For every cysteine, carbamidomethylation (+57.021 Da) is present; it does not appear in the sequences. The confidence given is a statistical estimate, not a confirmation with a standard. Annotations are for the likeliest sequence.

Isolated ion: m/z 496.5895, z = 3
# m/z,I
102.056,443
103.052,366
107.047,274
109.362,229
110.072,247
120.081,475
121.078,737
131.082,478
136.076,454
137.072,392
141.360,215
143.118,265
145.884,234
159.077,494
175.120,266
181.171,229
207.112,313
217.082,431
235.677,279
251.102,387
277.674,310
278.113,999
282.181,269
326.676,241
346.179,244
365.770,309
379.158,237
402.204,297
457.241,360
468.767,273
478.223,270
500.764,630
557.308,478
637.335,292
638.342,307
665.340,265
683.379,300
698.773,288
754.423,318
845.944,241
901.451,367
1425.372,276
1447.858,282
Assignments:
- 102.056: imm(E)
- 131.082: a2
- 159.077: b2
- 175.120: y1
- 277.674: y5++
- 468.767: y9-CH4SO++
- 500.764: y9++
- 557.308: y10++
- 665.340: y12++
- 683.379: y6
- 754.423: y7
- 901.451: y8
Match: TGSEIVM[Oxidation]AEGPKPR [99%]
Modifications: oxidation on M7; Precursor mass error: +1.1 ppm; Share of listed intensity explained: 31%; Cleavages seen: 8 of 13

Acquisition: Taxonomy: Physcomitrium patens. Sample conditions: material: protonema; treatment: high light; time: 1 h; mixed genotypes: wild type background (plastid roGFP2 sensor line) and gr1 knockout. The protease used was trypsin. Note that the data were acquired on Q Exactive with HCD fragmentation.